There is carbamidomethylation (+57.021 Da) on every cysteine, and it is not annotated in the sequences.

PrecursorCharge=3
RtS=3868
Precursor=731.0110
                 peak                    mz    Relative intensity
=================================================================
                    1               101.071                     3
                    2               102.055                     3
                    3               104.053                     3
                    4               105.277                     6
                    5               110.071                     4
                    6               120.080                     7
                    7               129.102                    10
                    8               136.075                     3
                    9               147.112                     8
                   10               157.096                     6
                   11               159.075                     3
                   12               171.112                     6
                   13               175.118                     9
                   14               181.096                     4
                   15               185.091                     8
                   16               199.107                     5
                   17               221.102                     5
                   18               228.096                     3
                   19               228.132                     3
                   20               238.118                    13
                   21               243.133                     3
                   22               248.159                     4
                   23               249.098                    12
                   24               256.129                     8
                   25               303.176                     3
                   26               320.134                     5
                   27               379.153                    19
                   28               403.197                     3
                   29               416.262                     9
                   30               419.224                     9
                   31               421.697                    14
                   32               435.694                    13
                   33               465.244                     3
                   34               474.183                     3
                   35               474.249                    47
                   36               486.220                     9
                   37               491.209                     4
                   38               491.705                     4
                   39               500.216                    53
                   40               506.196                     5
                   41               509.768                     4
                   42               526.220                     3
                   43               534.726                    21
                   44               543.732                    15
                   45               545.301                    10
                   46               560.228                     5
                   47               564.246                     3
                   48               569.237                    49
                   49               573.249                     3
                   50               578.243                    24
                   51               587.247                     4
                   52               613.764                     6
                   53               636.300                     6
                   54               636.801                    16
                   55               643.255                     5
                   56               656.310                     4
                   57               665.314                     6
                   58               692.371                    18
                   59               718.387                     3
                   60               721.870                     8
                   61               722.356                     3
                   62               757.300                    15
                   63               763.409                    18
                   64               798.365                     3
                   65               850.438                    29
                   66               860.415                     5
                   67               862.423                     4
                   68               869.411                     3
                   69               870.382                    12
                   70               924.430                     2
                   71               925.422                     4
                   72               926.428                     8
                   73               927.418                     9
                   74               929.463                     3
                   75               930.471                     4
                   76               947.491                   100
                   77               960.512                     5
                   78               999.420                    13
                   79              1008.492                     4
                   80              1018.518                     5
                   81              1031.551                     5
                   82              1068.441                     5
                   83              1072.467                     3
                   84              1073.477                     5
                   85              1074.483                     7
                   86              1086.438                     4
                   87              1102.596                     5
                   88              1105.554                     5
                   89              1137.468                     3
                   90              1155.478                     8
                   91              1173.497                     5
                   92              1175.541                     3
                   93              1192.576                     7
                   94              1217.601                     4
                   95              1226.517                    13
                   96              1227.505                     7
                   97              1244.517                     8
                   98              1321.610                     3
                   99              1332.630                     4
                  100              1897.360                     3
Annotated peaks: 175.12 [y1]; 303.18 [y2]; 416.26 [y3]; 545.30 [y4]; 692.37 [y5]; 763.41 [y6]; 850.44 [y7]; 947.49 [y8]; 474.25 [y8++]; 1018.52 [y9]; 509.77 [y9++]; 1105.55 [y10]; 249.10 [b2]; 320.13 [b3]; 506.20 [b5]; 643.26 [b6]; 757.30 [b7]; 379.15 [b7++]; 870.38 [b8]; 435.69 [b8++]; 999.42 [b9]; 500.22 [b9++]; 543.73 [b10++]; 1173.50 [b11]; 587.25 [b11++]; 1244.52 [b12]; 930.47 [y8-NH3]; 465.24 [y8-H2O++]; 491.21 [b9-H2O++]; 491.71 [b9-NH3++]; 1068.44 [b10-H2O]; 534.73 [b10-H2O++]; 1155.48 [b11-H2O]; 578.24 [b11-H2O++]; 1226.52 [b12-H2O]; 1227.51 [b12-NH3]; 613.76 [b12-H2O++]; 221.10 [a2]; 157.10 [int(PS-CO)]; 159.08 [int(SA)]; 185.09 [int(PS)]; 228.13 [int(NL)]; 238.12 [int(SAP-H2O)]; 243.13 [int(LE)]; 256.13 [int(SAP)]; 403.20 [int(PSAF)]; 101.07 [immonium Q]; 102.06 [immonium E]; 110.07 [immonium H]; 120.08 [immonium F]
First choice: [-17.0265]-QHAGEHNLESSAPSAFELQR
Posterior probability: 0.99
Other possibilities: none
Modified residues: cyclisation to pyroglutamate on the N-terminus | Monoisotopic mass: 2190.0090 Da | Mass error: +1.0 ppm | Explained intensity: 67% | Bonds covered: 17 of 19 | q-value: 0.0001 | Source protein: 60S acidic ribosomal protein P3 (AXG93_2834s1060, A0A176WHU5) | Protein's organism: Marchantia polymorpha | Observed mass: 2190.011 Da

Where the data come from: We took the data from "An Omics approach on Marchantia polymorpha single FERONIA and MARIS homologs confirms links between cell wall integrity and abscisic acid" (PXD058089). Sample organism: Marchantia polymorpha. The sample: run type: fraction series; material: thallus with rhizoids; pooled conditions: Tak-1, Tak-2, Mpfer-1, Mpmri-1; extract: strong cation exchange fractionation; fraction: SCX fraction 7. Proteolysis was carried out with trypsin. Fragmentation: HCD; instrument: Q Exactive Plus.